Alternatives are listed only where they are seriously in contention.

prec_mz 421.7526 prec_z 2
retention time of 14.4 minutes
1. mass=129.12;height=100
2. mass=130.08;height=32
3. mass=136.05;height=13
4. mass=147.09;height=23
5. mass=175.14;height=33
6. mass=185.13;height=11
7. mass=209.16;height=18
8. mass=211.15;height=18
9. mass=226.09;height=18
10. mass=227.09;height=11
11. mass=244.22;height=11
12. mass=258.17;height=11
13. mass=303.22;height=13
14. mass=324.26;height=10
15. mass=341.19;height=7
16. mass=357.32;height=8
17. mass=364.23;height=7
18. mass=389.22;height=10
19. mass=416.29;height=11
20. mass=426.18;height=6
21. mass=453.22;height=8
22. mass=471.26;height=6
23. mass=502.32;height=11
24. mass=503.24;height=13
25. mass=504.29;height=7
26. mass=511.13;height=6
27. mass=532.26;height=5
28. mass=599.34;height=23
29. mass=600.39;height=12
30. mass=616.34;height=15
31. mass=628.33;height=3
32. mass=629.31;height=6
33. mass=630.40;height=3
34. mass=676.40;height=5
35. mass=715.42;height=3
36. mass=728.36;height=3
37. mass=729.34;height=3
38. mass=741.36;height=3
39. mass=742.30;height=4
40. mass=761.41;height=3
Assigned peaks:
| m/z | ion |
|---|---|
| 129.12 | y_1-H2O |
| 147.09 | y_1 |
| 226.09 | b_2-H2O |
| 244.22 | b_2 |
| 258.17 | y_2-H2O |
| 324.26 | b_3-NH3 |
| 341.19 | b_3 |
| 389.22 | y_3 |
| 426.18 | a_4 |
| 502.32 | y_4 |
| 599.34 | y_5 |
| 600.39 | y_5 13C |
Peptide candidates: {"KDPILEK": 0.98}
Share of listed intensity explained: 47%; Cleavages seen: 4 of 6; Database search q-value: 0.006; Protein: Heat shock 70 kDa protein 13 (hspa13.L, A0A1L8HCX2); Organism: Xenopus laevis

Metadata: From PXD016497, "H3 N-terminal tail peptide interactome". Species sampled: Xenopus laevis. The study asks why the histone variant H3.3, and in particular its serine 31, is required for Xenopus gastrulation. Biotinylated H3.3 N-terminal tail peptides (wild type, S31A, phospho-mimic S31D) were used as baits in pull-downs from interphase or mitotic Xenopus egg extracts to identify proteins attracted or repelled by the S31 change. enzyme=trypsin. The mass spectrometer used was Orbitrap Fusion, with HCD as the fragmentation method. Fragments were measured at unit resolution, so match them within 0.5 m/z.